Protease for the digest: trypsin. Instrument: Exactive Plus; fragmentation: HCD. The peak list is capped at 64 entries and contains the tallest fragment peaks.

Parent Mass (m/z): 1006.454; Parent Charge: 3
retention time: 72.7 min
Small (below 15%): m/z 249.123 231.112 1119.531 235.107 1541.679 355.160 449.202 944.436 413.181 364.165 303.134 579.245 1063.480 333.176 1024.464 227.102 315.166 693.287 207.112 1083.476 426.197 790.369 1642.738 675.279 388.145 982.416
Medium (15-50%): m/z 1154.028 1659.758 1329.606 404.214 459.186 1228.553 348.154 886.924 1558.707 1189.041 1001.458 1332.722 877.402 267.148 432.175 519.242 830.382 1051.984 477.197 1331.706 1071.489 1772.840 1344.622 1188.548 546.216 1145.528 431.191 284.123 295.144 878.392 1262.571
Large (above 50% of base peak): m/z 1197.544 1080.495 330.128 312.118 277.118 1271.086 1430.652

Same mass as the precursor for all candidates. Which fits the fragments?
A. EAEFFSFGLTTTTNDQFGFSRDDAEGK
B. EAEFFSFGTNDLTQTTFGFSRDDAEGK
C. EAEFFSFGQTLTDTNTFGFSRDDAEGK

B, that is, EAEFFSFGTNDLTQTTFGFSRDDAEGK.

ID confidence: 99%
Ions assigned: 207.11 is FS-CO internal; 231.11 is TF-H2O internal; 235.11 is FS internal; 249.12 is TF internal; 267.15 is FF-CO internal; 277.12 is EF internal; 295.14 is FF internal; 312.12 is b3-H2O; 315.17 is y3-H2O; 330.13 is b3; 333.18 is y3; 348.15 is AEF internal; 388.15 is GTND internal; 404.21 is y4; 449.20 is a4; 459.19 is b4-H2O; 477.20 is b4; 519.24 is y5; 693.29 is b6-H2O; 790.37 is y7; 830.38 is y15(2+); 877.40 is y8; 886.92 is y16(2+); 944.44 is y17(2+); 1001.46 is y18(2+); 1024.46 is y9; 1051.98 is y19(2+); 1063.48 is y10-H2O; 1071.49 is y20-H2O(2+); 1080.50 is y20(2+); 1154.03 is y21(2+); 1188.55 is y22-H2O(2+); 1189.04 is y22-NH3(2+); 1197.54 is y22(2+); 1228.55 is y11; 1262.57 is y23-NH3(2+); 1271.09 is y23(2+); 1329.61 is y12; 1344.62 is y24(2+); 1430.65 is y13; 1541.68 is y14-NH3; 1558.71 is y14; 1642.74 is y15-NH3; 1659.76 is y15; 1772.84 is y16